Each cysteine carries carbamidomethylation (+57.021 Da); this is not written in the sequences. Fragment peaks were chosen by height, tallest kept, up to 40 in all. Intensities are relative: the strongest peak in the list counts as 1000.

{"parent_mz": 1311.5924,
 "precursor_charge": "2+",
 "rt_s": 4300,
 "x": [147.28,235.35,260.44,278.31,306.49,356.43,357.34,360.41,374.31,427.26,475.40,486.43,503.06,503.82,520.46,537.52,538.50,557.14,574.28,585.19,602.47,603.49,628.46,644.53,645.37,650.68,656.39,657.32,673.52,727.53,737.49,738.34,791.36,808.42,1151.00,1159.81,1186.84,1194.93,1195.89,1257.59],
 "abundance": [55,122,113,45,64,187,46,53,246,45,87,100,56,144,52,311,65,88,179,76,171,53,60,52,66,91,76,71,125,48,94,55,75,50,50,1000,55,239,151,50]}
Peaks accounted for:
y1: 147.28
b2: 235.35
y2: 260.44
a3: 278.31
b3: 306.49
y3-H2O: 356.43
y3: 374.31
y4-NH3: 520.46
y4: 537.52
y4 M+1: 538.50
b7-NH3: 644.53
y5: 650.68
y6: 737.49
y6 M+1: 738.34
b8-NH3: 791.36
b8: 808.42
y22²⁺: 1194.93
y10: 1257.59
Peptide matches:
* AYAPSGNFVACGGLDNMCSIYNLK [90%]
Chemical formula: C113H172N30O36S3
Calculated mass: 2621.1713 Da
Intensity explained: 41%
Bonds covered: 10 of 23
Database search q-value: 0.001
Precursor neutral mass: 2621.170 Da
Termini: one end was not made by the enzyme
Order not fixed by the main ion series: A1-Y2, P4-F8, V9-L14, D15-C18

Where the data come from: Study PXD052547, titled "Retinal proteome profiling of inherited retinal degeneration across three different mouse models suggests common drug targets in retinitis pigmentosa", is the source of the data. organism=Mus musculus. The sample: material: retina; genotype: RhoP23H/WT heterozygous; health: retinitis pigmentosa model (autosomal dominant). enzyme=trypsin. Peptides were fragmented with HCD and the spectra were recorded on Orbitrap Fusion Lumos. The fragment scans are low resolution (about ±0.5 m/z).